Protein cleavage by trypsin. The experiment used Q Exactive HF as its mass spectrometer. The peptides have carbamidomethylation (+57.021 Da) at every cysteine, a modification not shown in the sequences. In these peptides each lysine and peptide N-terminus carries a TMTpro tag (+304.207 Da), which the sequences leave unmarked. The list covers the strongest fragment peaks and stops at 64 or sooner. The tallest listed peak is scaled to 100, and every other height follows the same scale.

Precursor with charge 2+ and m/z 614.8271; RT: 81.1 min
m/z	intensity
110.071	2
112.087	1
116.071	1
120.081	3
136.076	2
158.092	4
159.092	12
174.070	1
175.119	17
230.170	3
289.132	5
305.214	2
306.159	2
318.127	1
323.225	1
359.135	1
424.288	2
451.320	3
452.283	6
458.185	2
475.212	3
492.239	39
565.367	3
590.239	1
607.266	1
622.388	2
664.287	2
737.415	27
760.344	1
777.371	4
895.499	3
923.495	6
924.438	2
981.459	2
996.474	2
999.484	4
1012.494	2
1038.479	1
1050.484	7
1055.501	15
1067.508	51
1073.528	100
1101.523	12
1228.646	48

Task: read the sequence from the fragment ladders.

With a charge of 2+, the precursor at m/z 614.8271 amounts to 1227.640 Da as a neutral molecule.

y ions, from the C-terminus, starting at water plus a proton (19.018):
y1 175.119: +156.101 = R
y2 306.159: +131.040 = M
y3 492.239: +186.080 = W
y4 607.266: +115.027 = D
y5 664.287: +57.021 = G
y6 777.371: +113.084 = L/I
What remains between the final y ion and the whole peptide (MH+)? 451.28 = F with the terminal +304.21

b series | from N-terminus | start H+ (1.007):
b1 452.283: +451.276 = F with the terminal +304.21
b2 565.367: +113.084 = L/I
b3 622.388: +57.021 = G
b4 737.415: +115.027 = D
b5 923.495: +186.080 = W
Whole peptide (MH+, less water) minus the last b ion: 287.14 = a gap that fits M + R, or T + W (order open)

With a calculated mass of 1227.640 Da, FLGDWMR is the matched peptide. Caveat: nothing in these steps tells L from I.

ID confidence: 99%
Ion assignments: 1228.646 precursor | 492.239 y3 | 737.415 b4 | 175.119 y1 | 159.092 imm. W | 923.495 b5 | 452.283 b1 | 289.132 y2-NH3 | 777.371 y6 | 158.092 y1-NH3 | 895.499 a5 | 120.081 imm. F | 565.367 b2 | 475.212 y3-NH3 | 306.159 y2 | 664.287 y5 | 622.388 b3 | 424.288 a1 | 305.214 intact tag | 112.087 imm. R-NH3 | 760.344 y6-NH3 | 590.239 y4-NH3 | 359.135 internal GDW | 607.266 y4